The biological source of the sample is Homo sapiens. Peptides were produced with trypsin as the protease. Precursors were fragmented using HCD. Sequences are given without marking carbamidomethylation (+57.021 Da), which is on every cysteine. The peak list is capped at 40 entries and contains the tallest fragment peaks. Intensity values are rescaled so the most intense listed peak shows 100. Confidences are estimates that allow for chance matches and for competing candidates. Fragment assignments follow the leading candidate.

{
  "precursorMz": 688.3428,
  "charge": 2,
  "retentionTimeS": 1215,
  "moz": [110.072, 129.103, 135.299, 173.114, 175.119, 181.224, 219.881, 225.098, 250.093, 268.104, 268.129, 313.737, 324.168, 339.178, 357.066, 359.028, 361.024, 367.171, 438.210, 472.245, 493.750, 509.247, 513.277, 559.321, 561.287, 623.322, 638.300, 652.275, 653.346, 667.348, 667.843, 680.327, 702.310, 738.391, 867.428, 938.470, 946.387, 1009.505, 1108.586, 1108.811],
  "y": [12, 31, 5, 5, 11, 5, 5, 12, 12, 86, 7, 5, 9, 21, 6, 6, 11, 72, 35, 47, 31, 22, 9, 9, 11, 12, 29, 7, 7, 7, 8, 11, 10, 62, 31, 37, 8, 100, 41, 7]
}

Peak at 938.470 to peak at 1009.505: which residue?
Difference 71.035, in line with alanine (A) (residue mass 71.037).

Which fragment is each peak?
mz,ion
175.119,y1 +R
513.277,y5
738.391,y7 +PQ
867.428,y8 +E
938.470,y9 +A
1009.505,y10 +A
1108.586,y11 +V
623.322,y12++ +H
268.104,b2 +(carb)-SH
367.171,b3 +V
438.210,b4 +A
509.247,b5 +A
250.093,b2-H2O
339.178,a3
110.072,imm. H

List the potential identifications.
(carb)-SHVAAEPQPGPSR, 99%

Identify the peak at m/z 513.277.
At m/z 513.277: y5, corresponding to the last 5 residues (PGPSR), charge 1+.

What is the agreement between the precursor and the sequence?
Error +5.1 ppm vs. calculated m/z 688.3393.

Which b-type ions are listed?
b2, b3, b4 and b5.